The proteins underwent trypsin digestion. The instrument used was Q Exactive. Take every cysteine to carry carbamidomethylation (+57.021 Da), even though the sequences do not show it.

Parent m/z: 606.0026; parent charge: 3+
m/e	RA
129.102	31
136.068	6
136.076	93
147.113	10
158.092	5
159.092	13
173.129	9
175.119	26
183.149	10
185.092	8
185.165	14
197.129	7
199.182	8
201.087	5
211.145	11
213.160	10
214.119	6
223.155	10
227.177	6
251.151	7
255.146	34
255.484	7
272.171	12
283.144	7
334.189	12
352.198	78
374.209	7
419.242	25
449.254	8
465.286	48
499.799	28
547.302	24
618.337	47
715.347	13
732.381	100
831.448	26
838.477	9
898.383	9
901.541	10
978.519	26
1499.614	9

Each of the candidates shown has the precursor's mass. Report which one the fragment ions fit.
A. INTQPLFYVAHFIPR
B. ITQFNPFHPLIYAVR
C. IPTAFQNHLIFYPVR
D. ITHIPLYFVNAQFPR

Answer: D
Matches among the b and y ions: 2 for A, 1 for B, 2 for C and 11 for D.

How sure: 99%
Fragment matches: 175.119 is y1, 272.171 is y2, 419.242 is y3, 547.302 is y4, 618.337 is y5, 732.381 is y6, 831.448 is y7, 978.519 is y8, 352.198 is b3, 465.286 is b4, 838.477 is b7, 158.092 is y1-NH3, 255.146 is y2-NH3, 715.347 is y6-NH3, 197.129 is b2-H2O, 334.189 is b3-H2O, 183.149 is internal-IP-CO, 211.145 is internal-IP, 214.119 is internal-VN, 223.155 is internal-HI-CO, 251.151 is internal-HI, 374.209 is internal-PLY, 449.254 is internal-THIP, 136.076 is imm(Y)